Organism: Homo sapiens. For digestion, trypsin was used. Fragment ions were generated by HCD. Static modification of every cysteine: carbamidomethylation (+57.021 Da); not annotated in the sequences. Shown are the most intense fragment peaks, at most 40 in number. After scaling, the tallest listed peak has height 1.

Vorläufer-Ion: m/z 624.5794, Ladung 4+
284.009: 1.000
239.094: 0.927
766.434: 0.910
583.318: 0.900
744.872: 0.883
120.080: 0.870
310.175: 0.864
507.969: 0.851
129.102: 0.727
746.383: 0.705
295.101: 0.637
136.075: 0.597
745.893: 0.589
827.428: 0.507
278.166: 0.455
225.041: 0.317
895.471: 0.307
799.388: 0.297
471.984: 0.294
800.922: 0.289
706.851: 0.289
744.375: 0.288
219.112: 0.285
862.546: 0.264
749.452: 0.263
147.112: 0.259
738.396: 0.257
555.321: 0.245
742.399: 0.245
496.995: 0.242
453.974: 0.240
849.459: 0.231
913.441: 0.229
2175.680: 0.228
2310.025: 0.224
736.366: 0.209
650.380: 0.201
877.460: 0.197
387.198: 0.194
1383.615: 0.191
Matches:
1) TREPVTDNVEKFAIETELIYK | 99%
Modifications: none
Formula: C112H179N27O37
Calculated monoisotopic mass: 2494.2955 Da
Backbone bonds with an ion: 10 of 20
From protein: ATPase MORC2 (MORC2, Q9Y6X9)
Observed mass: 2494.288 Da
Order taken from the database: T1-E3, P4-V5, T6-D7, E10-A13, T16-I19
Interpreted peaks: {"y1": 147.112, "y2": 310.175, "y6": 766.434, "y7": 895.471, "y12++": 742.399, "b3": 387.198, "b5": 583.318, "b7": 799.388, "b8": 913.441, "b13++": 744.375, "b14++": 800.922, "y1-H2O": 129.102, "y7-H2O": 877.460, "a5": 555.321, "imm F": 120.080, "imm Y": 136.075}